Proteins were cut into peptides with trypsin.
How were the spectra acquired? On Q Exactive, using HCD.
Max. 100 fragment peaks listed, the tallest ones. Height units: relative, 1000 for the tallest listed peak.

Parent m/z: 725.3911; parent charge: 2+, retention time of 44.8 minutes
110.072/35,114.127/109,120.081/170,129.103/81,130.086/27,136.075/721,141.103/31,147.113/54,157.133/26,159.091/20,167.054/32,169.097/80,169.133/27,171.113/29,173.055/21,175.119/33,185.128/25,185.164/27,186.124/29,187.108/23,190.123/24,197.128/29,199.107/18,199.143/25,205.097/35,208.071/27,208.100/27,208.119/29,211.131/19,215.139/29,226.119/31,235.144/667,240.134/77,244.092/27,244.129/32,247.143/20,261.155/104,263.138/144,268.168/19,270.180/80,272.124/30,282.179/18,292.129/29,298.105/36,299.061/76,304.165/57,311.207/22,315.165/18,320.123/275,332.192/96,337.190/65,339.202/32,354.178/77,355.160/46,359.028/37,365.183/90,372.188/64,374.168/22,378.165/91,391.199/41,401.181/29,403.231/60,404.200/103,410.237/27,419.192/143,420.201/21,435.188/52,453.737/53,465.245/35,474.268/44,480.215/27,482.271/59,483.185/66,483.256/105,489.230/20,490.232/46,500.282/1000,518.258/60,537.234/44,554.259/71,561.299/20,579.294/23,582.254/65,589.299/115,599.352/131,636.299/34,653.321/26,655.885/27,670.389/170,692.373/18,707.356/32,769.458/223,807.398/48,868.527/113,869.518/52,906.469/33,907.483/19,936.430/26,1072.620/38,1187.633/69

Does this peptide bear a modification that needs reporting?
Nope.

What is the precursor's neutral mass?
1448.768 Da [(m/z − 1.00728) × 2].

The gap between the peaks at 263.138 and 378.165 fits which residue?
The spacing comes out at 115.027. That corresponds to aspartate (D), residue mass 115.027.

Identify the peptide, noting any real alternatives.
YVDGFVVAVPAANK (99%)

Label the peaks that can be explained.
y1 (147.113) | y2 (261.155) | y3 (332.192) | y4 (403.231) | y5 (500.282) | y6 (599.352) | y7 (670.389) | y8 (769.458) | y9 (868.527) | y11 (1072.620) | y12 (1187.633) | b2 (263.138) | b3 (378.165) | b4 (435.188) | b5 (582.254) | y1-H2O (129.103) | y1-NH3 (130.086) | y2-NH3 (244.129) | y3-NH3 (315.165) | y5-NH3 (483.256) | a2 (235.144) | a5 (554.259) | internal PA-CO (141.103) | internal PA (169.097) | internal VP-CO (169.133) | internal VA (171.113) | internal DG (173.055) | internal VP (197.128) | internal VV (199.143) | internal GF (205.097) | internal PAA (240.134) | internal FV (247.143) | internal VVA (270.180) | internal VDG (272.124) | internal GFV (304.165) | internal DGF (320.123) | internal AVPA (339.202) | internal PAAN (354.178) | internal VDGF (419.192) | imm F (120.081) | imm Y (136.075)

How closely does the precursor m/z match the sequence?
That is an error of +0.9 ppm, since the calculated m/z is 725.3905.

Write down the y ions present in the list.
y1, y2, y3, y4, y5, y6, y7, y8, y9, y11 and y12.

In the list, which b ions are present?
b2, b3, b4 and b5.